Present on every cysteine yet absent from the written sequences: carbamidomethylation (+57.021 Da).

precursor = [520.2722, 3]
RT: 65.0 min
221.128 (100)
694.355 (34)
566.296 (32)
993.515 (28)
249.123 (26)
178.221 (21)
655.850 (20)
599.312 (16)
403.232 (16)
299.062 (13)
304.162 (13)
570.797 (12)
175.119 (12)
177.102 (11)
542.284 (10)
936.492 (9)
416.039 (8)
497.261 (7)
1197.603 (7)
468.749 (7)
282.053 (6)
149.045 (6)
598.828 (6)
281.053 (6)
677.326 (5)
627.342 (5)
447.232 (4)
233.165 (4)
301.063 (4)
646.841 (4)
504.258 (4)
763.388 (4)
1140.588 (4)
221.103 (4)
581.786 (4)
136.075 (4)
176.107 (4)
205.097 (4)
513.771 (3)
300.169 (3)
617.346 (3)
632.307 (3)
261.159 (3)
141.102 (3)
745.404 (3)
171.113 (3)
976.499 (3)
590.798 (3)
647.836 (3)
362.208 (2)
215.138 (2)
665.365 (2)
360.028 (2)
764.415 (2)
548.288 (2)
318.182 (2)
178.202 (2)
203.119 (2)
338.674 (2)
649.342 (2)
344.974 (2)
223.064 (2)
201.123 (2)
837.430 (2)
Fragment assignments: 175.119 y1 +R, 304.162 y2 +E, 403.232 y3 +V, 694.355 y5 +QY, 936.492 y6 +K[GG], 468.749 y6++, 1140.588 y8 +FG, 570.797 y8++, 1197.603 y9 +G, 599.312 y9++, 655.850 y10++ +L, 249.123 b2 +TF, 362.208 b3 +L, 566.296 b5 +GF, 993.515 b8 +GK[GG]Q, 497.261 b8++, 677.326 y5-NH3, 338.674 y5-H2O++, 590.798 y9-NH3++, 646.841 y10-H2O++, 548.288 b5-H2O, 976.499 b8-NH3, 221.128 a2, 171.113 internal LG, 177.102 internal GF-CO, 205.097 internal GF, 233.165 internal FL-CO, 261.159 internal FL, 300.169 internal GK[GG], 318.182 internal FLG, 447.232 internal FGK[GG], 504.258 internal GFGK[GG], 136.075 imm. Y
Best match: TFLGFGK[GG]QYVER
P(correct): 99%
Formula: C72H107N19O20; Monoisotopic mass: 1557.7940 Da; Precursor mass error: +0.5 ppm; Intensity explained: 74%; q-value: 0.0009; Species: Homo sapiens; Observed mass: 1557.795 Da; Order not shown by the fragments: T1-F2

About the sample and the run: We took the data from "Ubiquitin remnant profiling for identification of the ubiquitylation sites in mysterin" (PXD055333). Derived from Homo sapiens. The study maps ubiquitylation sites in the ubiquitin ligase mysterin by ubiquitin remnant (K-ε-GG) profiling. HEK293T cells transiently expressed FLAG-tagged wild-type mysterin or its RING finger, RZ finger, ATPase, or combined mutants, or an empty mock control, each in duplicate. Proteolysis: trypsin. Instrument: Orbitrap Fusion Lumos, HCD.